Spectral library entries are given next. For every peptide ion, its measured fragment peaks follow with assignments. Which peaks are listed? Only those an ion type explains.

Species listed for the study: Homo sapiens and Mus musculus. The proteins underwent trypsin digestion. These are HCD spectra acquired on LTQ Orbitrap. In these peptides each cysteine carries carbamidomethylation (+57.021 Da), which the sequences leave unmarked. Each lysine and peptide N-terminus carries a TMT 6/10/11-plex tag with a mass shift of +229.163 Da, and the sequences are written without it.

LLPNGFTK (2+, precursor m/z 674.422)
* 120.080 -> 4 <imm(F)>
* 212.102 -> 4 <PN internal>
* 230.170 -> 95 <intact tag>
* 269.124 -> 5 <PNG internal>
* 315.259 -> 38 <a1>
* 343.254 -> 100 <b1>
* 376.275 -> 30 <y1>
* 428.343 -> 15 <a2>
* 446.757 -> 3 <y6(2+)>
* 456.338 -> 55 <b2>
* 477.323 -> 22 <y2>
* 624.391 -> 7 <y3>
* 665.909 -> 4 <precursor-NH3(2+)>
* 667.432 -> 4 <b4>
* 681.412 -> 19 <y4>
* 724.454 -> 4 <b5>
* 778.428 -> 3 <y5-NH3>
* 795.455 -> 15 <y5>
* 843.529 -> 4 <a6>
* 871.522 -> 5 <b6>
* 874.497 -> 5 <y6-H2O>
* 875.481 -> 8 <y6-NH3>
* 892.507 -> 96 <y6>
* 1005.591 -> 20 <y7>
ID confidence: very strong

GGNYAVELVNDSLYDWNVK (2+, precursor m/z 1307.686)
* 136.075 -> 5 <imm(Y)>
* 159.091 -> 8 <imm(W)>
* 201.123 -> 4 <SL internal>
* 229.118 -> 3 <VE internal>
* 230.077 -> 4 <ND internal>
* 230.170 -> 78 <intact tag>
* 259.196 -> 3 <a1>
* 287.191 -> 7 <b1>
* 299.098 -> 5 <NDS-H2O internal>
* 301.129 -> 4 <WN internal>
* 302.113 -> 3 <DW internal>
* 316.218 -> 3 <a2>
* 317.109 -> 4 <NDS internal>
* 344.213 -> 9 <b2>
* 376.275 -> 52 <y1>
* 413.236 -> 4 <AVEL internal>
* 430.261 -> 13 <a3>
* 458.256 -> 41 <b3>
* 475.344 -> 24 <y2>
* 572.360 -> 4 <y3-NH3>
* 589.386 -> 25 <y3>
* 593.324 -> 55 <a4>
* 621.319 -> 60 <b4>
* 664.361 -> 28 <a5>
* 675.329 -> 3 <b5-NH3>
* 692.355 -> 95 <b5>
* 758.439 -> 5 <y4-NH3>
* 763.429 -> 18 <a6>
* 775.465 -> 42 <y4>
* 791.424 -> 53 <b6>
* 890.492 -> 13 <y5>
* 892.472 -> 17 <a7>
* 903.439 -> 4 <b7-NH3>
* 920.467 -> 100 <b7>
* 1005.556 -> 8 <a8>
* 1033.550 -> 39 <b8>
* 1053.555 -> 9 <y6>
* 1132.618 -> 17 <b9>
* 1166.640 -> 3 <y7>
* 1246.661 -> 5 <b10>
* 1253.670 -> 8 <y8>
* 1361.689 -> 11 <b11>
* 1368.695 -> 3 <y9>
* 1448.715 -> 4 <b12>
* 1482.737 -> 4 <y10>
ID confidence: strong

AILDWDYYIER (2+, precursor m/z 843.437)
* 136.075 -> 37 <imm(Y)>
* 158.092 -> 6 <y1-NH3>
* 159.091 -> 8 <imm(W)>
* 175.118 -> 36 <y1>
* 230.170 -> 100 <intact tag>
* 273.212 -> 19 <a1>
* 287.134 -> 5 <y2-NH3>
* 301.207 -> 34 <b1>
* 386.296 -> 7 <a2>
* 414.291 -> 18 <b2>
* 417.140 -> 6 <DWD internal>
* 527.375 -> 10 <b3>
* 642.402 -> 22 <b4>
* 743.370 -> 32 <y5>
* 943.506 -> 32 <b6>
* 1044.474 -> 9 <y7>
ID confidence: very strong

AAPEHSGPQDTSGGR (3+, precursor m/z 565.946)
* 110.071 -> 77 <imm(H)>
* 112.086 -> 10 <imm(R-NH3)>
* 158.092 -> 17 <y1-NH3>
* 175.118 -> 43 <y1>
* 215.113 -> 6 <y2-NH3>
* 225.098 -> 4 <HS internal>
* 226.118 -> 8 <PQ internal>
* 230.169 -> 28 <intact tag>
* 232.140 -> 14 <y2>
* 267.108 -> 4 <EH internal>
* 272.134 -> 5 <y3-NH3>
* 273.211 -> 7 <a1>
* 289.161 -> 4 <y3>
* 301.207 -> 18 <b1>
* 341.144 -> 6 <PQD internal>
* 344.249 -> 7 <a2>
* 368.202 -> 21 <b5(2+)>
* 372.244 -> 47 <b2>
* 376.193 -> 8 <y4>
* 402.713 -> 13 <b6-H2O(2+)>
* 409.192 -> 6 <y8(2+)>
* 411.718 -> 9 <b6(2+)>
* 431.223 -> 6 <b7-H2O(2+)>
* 440.229 -> 6 <b7(2+)>
* 469.296 -> 7 <b3>
* 477.240 -> 38 <y5>
* 540.742 -> 5 <y11-H2O(2+)>
* 559.941 -> 6 <precursor-H2O(3+)>
* 570.344 -> 35 <a4>
* 592.266 -> 22 <y6>
* 598.339 -> 100 <b4>
* 703.298 -> 10 <y7-NH3>
* 720.323 -> 13 <y7>
* 817.376 -> 23 <y8>
* 856.386 -> 5 <y9-H2O>
* 874.398 -> 31 <y9>
* 943.420 -> 7 <y10-H2O>
* 961.429 -> 35 <y10>
ID confidence: very strong

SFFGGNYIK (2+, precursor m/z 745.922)
* 120.080 -> 13 <imm(F)>
* 136.075 -> 17 <imm(Y)>
* 230.170 -> 100 <intact tag>
* 289.207 -> 8 <a1>
* 317.202 -> 20 <b1>
* 376.275 -> 50 <y1>
* 436.275 -> 11 <a2>
* 464.270 -> 14 <b2>
* 489.359 -> 13 <y2>
* 583.344 -> 8 <a3>
* 611.338 -> 11 <b3>
* 652.422 -> 8 <y3>
* 668.359 -> 7 <b4>
* 725.382 -> 8 <b5>
* 766.464 -> 4 <y4>
* 811.429 -> 5 <a6>
* 823.486 -> 5 <y5>
* 839.423 -> 26 <b6>
* 880.507 -> 11 <y6>
* 974.490 -> 15 <a7>
* 1002.486 -> 19 <b7>
* 1027.575 -> 8 <y7>
* 1115.569 -> 10 <b8>
* 1174.641 -> 6 <y8>
ID confidence: very strong